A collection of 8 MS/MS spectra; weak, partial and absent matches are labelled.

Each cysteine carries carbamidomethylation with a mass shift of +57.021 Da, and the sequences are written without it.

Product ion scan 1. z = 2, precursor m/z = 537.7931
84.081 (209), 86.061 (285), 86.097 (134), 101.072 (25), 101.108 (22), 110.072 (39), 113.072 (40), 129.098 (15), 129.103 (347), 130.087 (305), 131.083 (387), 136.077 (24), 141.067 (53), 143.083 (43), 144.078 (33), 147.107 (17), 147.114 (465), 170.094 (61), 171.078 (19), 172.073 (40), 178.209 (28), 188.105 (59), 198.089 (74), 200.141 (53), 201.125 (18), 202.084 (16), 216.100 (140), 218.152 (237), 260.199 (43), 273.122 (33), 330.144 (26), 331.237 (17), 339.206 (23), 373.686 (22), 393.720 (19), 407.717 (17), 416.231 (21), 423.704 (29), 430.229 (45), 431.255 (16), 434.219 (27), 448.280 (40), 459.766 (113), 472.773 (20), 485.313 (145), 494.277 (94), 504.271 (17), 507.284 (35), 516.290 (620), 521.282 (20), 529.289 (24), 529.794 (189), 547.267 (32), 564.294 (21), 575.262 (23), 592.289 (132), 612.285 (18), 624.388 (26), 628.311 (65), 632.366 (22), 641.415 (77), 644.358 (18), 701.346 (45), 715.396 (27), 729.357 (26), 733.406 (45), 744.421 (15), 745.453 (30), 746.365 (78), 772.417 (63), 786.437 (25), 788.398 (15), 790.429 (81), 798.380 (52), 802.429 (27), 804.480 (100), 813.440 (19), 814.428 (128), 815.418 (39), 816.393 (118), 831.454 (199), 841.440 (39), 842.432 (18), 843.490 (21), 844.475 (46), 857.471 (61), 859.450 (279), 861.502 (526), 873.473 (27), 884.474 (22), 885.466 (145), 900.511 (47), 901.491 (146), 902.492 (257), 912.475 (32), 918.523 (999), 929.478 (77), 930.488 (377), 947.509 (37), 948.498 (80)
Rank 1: (ac)-NKDSVTGIAK
Certainty: confident
Alternatives: n/a
Monoisotopic mass: 1073.5717 Da
Bond coverage: 5 of 9
Stretches of unproven order: D3-G7
Labelled peaks:
84.08,imm K-NH3
86.10,imm L/I
101.11,imm K
129.10,y1-H2O
130.09,y1-NH3
147.11,y1
200.14,y2-H2O
201.13,y2-NH3
218.15,y2
331.24,y3
430.23,int. KDSV
459.77,y9++
529.29,parent-NH3++
772.42,y8-H2O
790.43,y8
900.51,y9-H2O
901.49,y9-NH3
918.52,y9

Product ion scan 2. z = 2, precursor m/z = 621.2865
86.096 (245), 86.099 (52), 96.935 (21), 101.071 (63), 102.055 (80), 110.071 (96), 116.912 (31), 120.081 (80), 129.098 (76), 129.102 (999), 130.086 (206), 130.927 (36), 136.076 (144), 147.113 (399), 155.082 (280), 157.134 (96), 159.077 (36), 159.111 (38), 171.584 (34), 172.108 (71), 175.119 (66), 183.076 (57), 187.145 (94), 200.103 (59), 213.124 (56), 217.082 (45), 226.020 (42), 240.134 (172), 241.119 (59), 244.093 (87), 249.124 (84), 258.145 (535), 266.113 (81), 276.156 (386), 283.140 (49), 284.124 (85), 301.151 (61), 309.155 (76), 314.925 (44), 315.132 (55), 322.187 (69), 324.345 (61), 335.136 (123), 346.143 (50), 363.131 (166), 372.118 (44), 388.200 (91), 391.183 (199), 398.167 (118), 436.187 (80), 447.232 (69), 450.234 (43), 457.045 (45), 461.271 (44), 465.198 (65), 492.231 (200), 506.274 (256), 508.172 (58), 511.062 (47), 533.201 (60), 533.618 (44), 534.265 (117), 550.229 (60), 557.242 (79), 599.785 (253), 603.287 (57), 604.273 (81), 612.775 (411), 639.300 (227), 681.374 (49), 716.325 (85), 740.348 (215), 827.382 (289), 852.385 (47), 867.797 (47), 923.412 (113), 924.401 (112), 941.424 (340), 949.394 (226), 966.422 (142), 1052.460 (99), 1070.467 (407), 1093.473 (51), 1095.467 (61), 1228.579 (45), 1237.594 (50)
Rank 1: unidentified

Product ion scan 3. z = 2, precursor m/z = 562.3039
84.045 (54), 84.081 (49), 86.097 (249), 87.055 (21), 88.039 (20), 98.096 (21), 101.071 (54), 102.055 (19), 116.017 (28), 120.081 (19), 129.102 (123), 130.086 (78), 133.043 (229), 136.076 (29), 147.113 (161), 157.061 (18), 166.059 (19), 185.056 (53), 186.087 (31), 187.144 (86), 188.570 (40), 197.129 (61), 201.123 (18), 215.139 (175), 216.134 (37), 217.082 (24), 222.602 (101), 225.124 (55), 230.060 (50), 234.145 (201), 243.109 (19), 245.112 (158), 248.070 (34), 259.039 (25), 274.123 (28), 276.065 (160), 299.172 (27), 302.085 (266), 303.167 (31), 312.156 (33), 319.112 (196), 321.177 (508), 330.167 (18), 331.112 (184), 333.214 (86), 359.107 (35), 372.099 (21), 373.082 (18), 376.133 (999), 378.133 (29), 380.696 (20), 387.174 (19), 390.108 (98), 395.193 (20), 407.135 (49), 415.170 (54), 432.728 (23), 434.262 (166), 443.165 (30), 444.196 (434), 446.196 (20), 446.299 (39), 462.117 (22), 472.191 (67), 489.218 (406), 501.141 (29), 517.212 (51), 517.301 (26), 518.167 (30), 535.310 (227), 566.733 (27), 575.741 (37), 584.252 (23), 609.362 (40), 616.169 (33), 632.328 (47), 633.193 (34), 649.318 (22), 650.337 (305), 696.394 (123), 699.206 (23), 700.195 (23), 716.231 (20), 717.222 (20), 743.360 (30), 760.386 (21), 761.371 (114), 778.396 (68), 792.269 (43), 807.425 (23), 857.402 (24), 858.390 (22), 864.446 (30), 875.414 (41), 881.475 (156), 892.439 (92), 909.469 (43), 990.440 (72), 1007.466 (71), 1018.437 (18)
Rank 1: no peptide assigned

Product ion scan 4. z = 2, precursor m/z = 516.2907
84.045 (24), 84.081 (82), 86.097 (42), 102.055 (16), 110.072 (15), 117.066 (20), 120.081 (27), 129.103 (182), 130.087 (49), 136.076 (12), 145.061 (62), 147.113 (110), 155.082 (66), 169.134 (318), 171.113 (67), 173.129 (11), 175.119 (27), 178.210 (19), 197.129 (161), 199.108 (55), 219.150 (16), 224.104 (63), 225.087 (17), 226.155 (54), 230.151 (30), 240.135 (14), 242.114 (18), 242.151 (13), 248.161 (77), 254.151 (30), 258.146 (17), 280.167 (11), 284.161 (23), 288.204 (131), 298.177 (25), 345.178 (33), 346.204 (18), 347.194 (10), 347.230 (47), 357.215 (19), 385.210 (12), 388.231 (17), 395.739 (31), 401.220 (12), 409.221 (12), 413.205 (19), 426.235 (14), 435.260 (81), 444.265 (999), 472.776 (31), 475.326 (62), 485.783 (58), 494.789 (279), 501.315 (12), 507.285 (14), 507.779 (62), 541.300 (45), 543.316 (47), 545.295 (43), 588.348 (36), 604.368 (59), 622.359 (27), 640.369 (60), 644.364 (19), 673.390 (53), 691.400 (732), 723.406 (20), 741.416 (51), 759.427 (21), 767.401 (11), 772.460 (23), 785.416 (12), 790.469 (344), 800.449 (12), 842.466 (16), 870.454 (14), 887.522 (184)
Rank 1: (ac)-TPVSEKVTK via the M+1 peak
Certainty: probable
Alternatives: n/a
Monoisotopic mass: 1029.5706 Da
Bond coverage: 8 of 8
Stretches of unproven order: none
Labelled peaks:
84.05,imm E-H2O
84.08,imm K-NH3
102.06,imm E
129.10,y1-H2O
130.09,y1-NH3
147.11,y1
169.13,int. PV-CO
197.13,int. PV
230.15,y2-H2O
240.14,int. EK-H2O
248.16,y2
258.15,int. EK
284.16,int. PVS
345.18,int. SEK
346.20,y6++
347.23,y3
357.22,int. EKV
395.74,y7++
413.21,int. PVSE
435.26,y8-H2O++
444.27,y8++
475.33,y4
507.29,parent-NH3++
507.78,parent-NH3++ iso1
541.30,int. PVSEK
604.37,y5
640.37,int. PVSEKV
673.39,y6-H2O
691.40,y6
772.46,y7-H2O
790.47,y7
887.52,y8

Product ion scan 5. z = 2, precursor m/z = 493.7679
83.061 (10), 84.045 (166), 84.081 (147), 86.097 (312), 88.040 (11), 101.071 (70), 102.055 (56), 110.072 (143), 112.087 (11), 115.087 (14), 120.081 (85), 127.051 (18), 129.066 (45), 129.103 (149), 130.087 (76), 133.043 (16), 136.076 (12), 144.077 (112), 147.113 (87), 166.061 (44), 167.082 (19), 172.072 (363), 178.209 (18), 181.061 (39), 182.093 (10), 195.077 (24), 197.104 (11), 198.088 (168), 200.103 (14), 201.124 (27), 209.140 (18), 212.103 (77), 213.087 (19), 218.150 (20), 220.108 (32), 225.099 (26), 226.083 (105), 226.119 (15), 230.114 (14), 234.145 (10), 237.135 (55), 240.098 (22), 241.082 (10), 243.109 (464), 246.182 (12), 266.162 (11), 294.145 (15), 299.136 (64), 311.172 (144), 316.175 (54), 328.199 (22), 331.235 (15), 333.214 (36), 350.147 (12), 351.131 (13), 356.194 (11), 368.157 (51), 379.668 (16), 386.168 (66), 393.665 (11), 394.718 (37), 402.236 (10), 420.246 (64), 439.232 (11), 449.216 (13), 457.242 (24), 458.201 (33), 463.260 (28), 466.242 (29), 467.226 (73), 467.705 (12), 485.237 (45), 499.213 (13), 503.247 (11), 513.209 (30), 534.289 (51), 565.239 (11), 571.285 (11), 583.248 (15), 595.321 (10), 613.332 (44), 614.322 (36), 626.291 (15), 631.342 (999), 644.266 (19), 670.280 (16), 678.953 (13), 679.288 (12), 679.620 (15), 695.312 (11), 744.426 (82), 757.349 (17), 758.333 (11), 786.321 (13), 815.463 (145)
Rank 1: (ac)-QAIPNSSVK via the M+1 peak
Certainty: possible
Alternatives: (ac)-Q(deam)AIPNSSVK - possible
Labelled peaks under the best match:
84.05,imm Q-NH3
84.08,imm K-NH3
86.10,imm L/I
101.07,imm Q
129.10,y1-H2O
130.09,y1-NH3
147.11,y1
246.18,y2
299.14,int. PNS
316.18,y6++
333.21,y3
386.17,int. PNSS
402.24,y4-H2O
420.25,y4
485.24,int. PNSSV
534.29,y5
613.33,y6-H2O
614.32,y6-NH3
631.34,y6
744.43,y7
815.46,y8

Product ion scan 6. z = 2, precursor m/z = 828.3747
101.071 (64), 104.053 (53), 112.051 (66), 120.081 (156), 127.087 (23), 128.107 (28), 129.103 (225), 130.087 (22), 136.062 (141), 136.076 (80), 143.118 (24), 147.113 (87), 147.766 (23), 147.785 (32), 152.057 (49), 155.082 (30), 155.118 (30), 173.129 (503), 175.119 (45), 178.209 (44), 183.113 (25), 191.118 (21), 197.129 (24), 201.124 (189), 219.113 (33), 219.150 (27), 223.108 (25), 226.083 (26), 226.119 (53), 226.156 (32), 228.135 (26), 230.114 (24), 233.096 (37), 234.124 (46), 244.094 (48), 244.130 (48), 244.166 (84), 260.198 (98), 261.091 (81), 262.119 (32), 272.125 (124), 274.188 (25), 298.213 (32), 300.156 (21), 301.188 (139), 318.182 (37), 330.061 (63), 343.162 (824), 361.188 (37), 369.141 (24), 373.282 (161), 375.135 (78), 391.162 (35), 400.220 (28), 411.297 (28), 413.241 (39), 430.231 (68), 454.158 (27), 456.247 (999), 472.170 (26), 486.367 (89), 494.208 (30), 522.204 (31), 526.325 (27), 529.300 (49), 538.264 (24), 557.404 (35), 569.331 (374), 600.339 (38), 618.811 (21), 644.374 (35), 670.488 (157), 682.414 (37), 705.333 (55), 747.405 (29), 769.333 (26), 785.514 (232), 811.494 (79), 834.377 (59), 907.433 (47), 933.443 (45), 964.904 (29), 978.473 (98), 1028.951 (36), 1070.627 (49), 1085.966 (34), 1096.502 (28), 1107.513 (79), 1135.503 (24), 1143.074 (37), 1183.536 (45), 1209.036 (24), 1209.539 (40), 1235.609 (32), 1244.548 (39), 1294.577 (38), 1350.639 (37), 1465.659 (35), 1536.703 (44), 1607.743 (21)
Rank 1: not identified

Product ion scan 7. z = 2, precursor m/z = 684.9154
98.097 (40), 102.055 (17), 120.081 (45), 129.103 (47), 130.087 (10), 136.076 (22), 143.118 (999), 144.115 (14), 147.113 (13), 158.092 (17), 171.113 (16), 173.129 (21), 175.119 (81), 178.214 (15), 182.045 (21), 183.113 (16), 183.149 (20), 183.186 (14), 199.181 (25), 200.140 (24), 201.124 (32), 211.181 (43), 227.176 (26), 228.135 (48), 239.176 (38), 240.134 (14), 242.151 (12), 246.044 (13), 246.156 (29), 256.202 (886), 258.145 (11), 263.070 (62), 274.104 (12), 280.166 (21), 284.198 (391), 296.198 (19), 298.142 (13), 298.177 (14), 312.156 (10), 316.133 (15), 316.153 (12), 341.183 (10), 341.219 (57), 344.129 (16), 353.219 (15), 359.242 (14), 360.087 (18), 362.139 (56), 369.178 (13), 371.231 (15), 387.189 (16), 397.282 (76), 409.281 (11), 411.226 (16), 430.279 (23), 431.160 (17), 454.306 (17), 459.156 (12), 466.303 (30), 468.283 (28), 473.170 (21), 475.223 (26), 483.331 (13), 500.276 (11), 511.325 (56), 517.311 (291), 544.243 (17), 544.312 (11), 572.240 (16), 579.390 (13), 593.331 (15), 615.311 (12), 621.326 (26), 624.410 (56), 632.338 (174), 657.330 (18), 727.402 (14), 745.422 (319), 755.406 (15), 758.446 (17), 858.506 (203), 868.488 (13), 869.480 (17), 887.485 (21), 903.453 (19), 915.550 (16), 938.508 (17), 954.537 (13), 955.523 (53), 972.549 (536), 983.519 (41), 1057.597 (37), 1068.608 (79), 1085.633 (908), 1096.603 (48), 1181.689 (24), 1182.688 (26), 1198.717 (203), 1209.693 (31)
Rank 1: (ac)-KLINVEKNLQK
Certainty: probable
Alternatives: n/a
Monoisotopic mass: 1367.8137 Da
Bond coverage: 5 of 10
Stretches of unproven order: V5-Q10
Labelled peaks:
102.06,imm E
129.10,y1-H2O
130.09,y1-NH3
143.12,a1
147.11,y1
171.11,b1
199.18,int. LI-CO
200.14,int. IN-CO
227.18,int. LI
228.14,int. IN
242.15,int. LQ
256.20,a2
258.15,y2-NH3
284.20,b2
341.22,int. LIN
371.23,y3-NH3
397.28,b3
483.33,a4
511.33,b4
858.51,y7
954.54,y8-H2O
955.52,y8-NH3
972.55,y8
1068.61,y9-NH3
1085.63,y9
1181.69,y10-NH3
1182.69,y10-NH3 iso1
1198.72,y10

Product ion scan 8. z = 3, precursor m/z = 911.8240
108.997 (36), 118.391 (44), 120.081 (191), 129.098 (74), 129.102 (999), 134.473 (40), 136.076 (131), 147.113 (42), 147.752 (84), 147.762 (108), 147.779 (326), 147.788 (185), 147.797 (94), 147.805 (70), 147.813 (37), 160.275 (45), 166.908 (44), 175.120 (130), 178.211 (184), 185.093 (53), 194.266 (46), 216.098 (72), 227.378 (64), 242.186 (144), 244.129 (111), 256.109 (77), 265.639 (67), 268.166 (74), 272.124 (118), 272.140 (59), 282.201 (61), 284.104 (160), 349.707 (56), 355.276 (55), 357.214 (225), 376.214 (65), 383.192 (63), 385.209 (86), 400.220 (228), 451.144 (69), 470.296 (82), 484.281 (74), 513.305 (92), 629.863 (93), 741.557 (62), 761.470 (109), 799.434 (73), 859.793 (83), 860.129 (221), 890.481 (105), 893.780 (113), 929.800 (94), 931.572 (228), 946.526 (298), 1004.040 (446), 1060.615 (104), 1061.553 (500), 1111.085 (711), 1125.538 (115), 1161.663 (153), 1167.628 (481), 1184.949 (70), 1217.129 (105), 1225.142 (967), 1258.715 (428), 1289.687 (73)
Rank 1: (ac)-LKDIVDDLNRSYPTEGINLFVLR via the M+1 peak
Certainty: confident
Alternatives: n/a
Monoisotopic mass: 2731.4545 Da
Bond coverage: 13 of 22
Stretches of unproven order: L8-Y12, G16-I17, N18-L22
Labelled peaks:
120.08,imm F
136.08,imm Y
175.12,y1
244.13,int. KD
357.21,int. KDI
629.86,y11++
761.47,y6
859.79,y22+++
860.13,y22+++ iso1
931.57,y8
946.53,y16++
1004.04,y17++
1060.62,y9
1061.55,y18++
1111.09,y19++
1161.66,y10
1167.63,y20++
1225.14,y21++
1258.72,y11

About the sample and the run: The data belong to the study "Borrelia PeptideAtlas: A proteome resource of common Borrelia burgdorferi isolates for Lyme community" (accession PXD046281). The sample material stems from Borreliella burgdorferi. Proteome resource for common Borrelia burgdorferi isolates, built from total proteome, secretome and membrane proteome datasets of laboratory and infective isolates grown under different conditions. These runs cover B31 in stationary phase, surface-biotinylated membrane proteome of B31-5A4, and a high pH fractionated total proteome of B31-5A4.